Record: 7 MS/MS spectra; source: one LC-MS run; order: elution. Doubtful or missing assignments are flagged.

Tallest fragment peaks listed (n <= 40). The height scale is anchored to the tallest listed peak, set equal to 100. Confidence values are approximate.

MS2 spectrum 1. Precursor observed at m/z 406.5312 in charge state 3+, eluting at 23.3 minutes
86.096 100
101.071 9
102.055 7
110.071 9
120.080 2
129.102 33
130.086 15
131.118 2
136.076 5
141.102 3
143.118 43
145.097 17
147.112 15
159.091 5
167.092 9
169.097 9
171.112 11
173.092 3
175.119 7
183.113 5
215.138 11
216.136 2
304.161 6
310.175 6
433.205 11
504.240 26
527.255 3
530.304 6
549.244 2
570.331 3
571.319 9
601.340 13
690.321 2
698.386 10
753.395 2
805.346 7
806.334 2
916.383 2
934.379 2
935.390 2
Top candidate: AVLEDYH[+57.0215]GEK
Confidence: 60%
Close rivals: AVLEDYHGE[+57.0215]K, probability 15%
The doubt is over which residue is modified.
Peaks accounted for, taking the likeliest candidate:
86.10: imm(L/I)
143.12: a2
129.10: y1-H2O
147.11: y1
130.09: y1-NH3
171.11: b2
167.09: y3 2+
110.07: imm(H)
102.06: imm(E)
805.35: y6
136.08: imm(Y)
527.26: y4
934.38: y7
935.39: y7 13C
690.32: y5
916.38: y7-H2O

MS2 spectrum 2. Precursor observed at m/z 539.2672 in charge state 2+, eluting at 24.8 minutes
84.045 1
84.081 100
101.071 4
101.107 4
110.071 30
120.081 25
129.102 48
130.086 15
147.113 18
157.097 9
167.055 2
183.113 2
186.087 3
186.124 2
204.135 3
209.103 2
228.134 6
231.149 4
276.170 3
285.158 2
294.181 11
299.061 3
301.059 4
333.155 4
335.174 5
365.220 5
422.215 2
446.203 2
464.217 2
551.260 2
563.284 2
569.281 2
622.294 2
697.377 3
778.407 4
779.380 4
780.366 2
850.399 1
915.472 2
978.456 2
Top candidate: VGAASEVEM[+57.0215]K
Confidence: 70%
Peaks accounted for:
84.08: imm(K-NH3)
129.10: a2
147.11: y1
130.09: y1-NH3
157.10: b2
228.13: b3
335.17: y2
101.11: imm(K)
563.28: y4
978.46: y9
446.20: y3-H2O
464.22: y3
84.05: imm(E-H2O)
850.40: y7

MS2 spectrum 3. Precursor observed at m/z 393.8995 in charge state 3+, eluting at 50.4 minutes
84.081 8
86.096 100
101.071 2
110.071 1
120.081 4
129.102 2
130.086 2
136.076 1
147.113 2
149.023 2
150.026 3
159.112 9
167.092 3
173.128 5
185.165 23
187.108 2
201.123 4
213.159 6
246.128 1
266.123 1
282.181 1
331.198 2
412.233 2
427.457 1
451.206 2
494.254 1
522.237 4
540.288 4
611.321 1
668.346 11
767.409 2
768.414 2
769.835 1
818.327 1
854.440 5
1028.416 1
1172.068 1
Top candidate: IVISVGAGAH[+57.0215]AK
Confidence: 75%
Peaks accounted for:
86.10: imm(L/I)
185.17: a2
668.35: y7
159.11: int. SV-CO
84.08: imm(K-NH3)
213.16: b2
854.44: y9
201.12: y2-NH3
540.29: y5
147.11: y1
130.09: y1-NH3
412.23: y3
129.10: y1-H2O
767.41: y8
187.11: int. SV
611.32: y6
266.12: int. AH[+57.0215]
110.07: imm(H)

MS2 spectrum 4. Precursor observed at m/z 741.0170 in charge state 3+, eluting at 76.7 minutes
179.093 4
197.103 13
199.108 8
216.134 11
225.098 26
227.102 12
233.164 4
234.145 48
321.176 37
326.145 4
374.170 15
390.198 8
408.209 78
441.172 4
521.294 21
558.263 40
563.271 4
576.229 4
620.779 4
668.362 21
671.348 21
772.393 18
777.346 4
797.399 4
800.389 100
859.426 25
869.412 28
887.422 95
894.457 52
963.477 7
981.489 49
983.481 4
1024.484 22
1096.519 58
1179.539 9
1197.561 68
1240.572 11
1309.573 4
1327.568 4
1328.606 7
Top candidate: R[+14.0157]SSGELENHTDSPEFISSSK
Confidence: 35%
Close rivals: RSSGE[+14.0157]LENHTDSPEFISSSK, probability 25%; RSSGELE[+14.0157]NHTDSPEFISSSK, probability 25%
The doubt is over which residue is modified.
Peaks accounted for, taking the likeliest candidate:
887.42: b8
408.21: y4
1197.56: y11
1096.52: y10
894.46: y8
981.49: y9
234.15: y2
321.18: y3
869.41: b8-H2O
859.43: a8
1024.48: b9
668.36: y6
521.29: y5
374.17: int. PEF
227.10: int. PE
216.13: y2-H2O
1240.57: b11
1179.54: y11-H2O
390.20: y4-H2O
199.11: int. PE-CO
963.48: y9-H2O
797.40: y7
1309.57: b12-H2O
1327.57: b12
441.17: int. HTDS
777.35: b14 2+
563.27: b10 2+
620.78: b11 2+

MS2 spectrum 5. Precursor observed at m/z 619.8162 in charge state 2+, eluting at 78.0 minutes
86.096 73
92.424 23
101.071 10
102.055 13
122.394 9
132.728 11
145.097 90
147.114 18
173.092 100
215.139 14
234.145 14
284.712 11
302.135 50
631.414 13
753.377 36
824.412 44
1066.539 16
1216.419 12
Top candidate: TAEIAN[+0.9840]QYLSK
Confidence: 70%
Close rivals: TAEIANQ[+0.9840]YLSK, probability 25%
The doubt is over which residue is modified.
Peaks accounted for, taking the likeliest candidate:
173.09: b2
145.10: a2
86.10: imm(L/I)
302.14: b3
824.41: y7
753.38: y6
147.11: y1
1066.54: y9
234.15: y2
102.06: imm(E)
101.07: imm(Q)

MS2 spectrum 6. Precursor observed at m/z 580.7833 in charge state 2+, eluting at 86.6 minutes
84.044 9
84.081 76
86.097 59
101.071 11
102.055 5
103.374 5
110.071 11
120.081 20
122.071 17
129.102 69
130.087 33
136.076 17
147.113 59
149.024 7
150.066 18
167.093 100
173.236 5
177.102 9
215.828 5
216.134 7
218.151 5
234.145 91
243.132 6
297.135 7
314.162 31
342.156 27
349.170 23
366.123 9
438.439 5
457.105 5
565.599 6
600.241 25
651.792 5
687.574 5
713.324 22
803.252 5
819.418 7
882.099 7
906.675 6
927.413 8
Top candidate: [+57.0215]-HFEEIVDSK
Confidence: 50%
Close rivals: H[+57.0215]FEEIVDSK, probability 20%
The doubt is over which residue is modified.
Peaks accounted for, taking the likeliest candidate:
167.09: a1
234.15: y2
84.08: imm(K-NH3)
129.10: y1-H2O
147.11: y1
86.10: imm(L/I)
130.09: y1-NH3
314.16: a2
342.16: b2
600.24: b4
349.17: y3
713.32: b5
120.08: imm(F)
110.07: imm(H)
84.04: imm(E-H2O)
927.41: b7
216.13: y2-H2O
243.13: int. EI
102.06: imm(E)

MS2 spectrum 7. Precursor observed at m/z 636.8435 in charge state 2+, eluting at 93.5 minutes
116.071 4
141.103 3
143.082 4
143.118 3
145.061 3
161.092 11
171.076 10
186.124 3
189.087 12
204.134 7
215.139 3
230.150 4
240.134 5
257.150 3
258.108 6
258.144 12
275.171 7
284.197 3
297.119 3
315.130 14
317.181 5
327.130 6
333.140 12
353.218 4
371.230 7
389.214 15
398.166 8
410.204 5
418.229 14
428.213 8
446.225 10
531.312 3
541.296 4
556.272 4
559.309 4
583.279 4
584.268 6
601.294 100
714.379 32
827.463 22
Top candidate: unknown

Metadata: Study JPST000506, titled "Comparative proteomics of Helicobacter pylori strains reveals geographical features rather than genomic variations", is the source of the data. Experimental condition: organism: Helicobacter pylori. The peptides result from digestion with trypsin.